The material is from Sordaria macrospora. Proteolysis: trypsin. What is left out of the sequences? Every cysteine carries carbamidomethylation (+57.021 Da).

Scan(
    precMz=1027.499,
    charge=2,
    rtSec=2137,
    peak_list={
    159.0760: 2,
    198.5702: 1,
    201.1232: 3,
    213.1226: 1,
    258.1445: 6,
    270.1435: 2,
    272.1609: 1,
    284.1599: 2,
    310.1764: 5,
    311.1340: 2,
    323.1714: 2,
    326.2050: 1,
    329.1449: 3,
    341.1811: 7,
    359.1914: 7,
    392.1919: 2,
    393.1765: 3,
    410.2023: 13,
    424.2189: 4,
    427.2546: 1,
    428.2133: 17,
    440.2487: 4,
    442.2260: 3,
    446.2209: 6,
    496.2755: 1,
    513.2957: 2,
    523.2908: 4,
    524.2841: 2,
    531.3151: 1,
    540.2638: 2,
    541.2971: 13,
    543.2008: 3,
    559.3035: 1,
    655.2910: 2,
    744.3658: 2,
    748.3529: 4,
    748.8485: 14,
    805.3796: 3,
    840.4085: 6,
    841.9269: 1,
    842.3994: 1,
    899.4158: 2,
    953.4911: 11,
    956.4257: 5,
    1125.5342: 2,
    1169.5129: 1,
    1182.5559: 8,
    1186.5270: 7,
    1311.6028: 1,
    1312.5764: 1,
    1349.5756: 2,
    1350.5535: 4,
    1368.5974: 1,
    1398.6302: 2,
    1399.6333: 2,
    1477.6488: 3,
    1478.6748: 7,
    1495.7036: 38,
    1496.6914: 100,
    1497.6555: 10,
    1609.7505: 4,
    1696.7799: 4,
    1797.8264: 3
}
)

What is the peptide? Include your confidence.
  SAVTSIPSEGGDIGKDTEYK (prob. 99%)

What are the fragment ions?
| m/z | ion |
|---|---|
| 310.18 | y(2) |
| 540.26 | y(4) |
| 655.29 | y(5) |
| 840.41 | y(7) |
| 953.49 | y(8) |
| 1125.53 | y(10) |
| 1182.56 | y(11) |
| 1311.60 | y(12) |
| 1398.63 | y(13) |
| 1495.70 | y(14) |
| 748.35 | y(14) 2+ |
| 159.08 | b(2) |
| 258.14 | b(3) |
| 359.19 | b(4) |
| 446.22 | b(5) |
| 559.30 | b(6) |
| 1478.67 | y(14)-NH3 |
| 341.18 | b(4)-H2O |
| 428.21 | b(5)-H2O |
| 541.30 | b(6)-H2O |
| 531.32 | a(6) |
| 272.16 | internal-AVT |
| 543.20 | internal-PSEGGD |
| 1399.63 | y(13) 13C |

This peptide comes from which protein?
Dipeptidyl peptidase 3 (SMACR_04358, A0A8S9A2N1), residues 277 to 296.

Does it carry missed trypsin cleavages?
The missed-cleavage count is 1, with no cut after K15.

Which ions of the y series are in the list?
y2, y4, y5, y7, y8, y10, y11, y12, y13 and y14.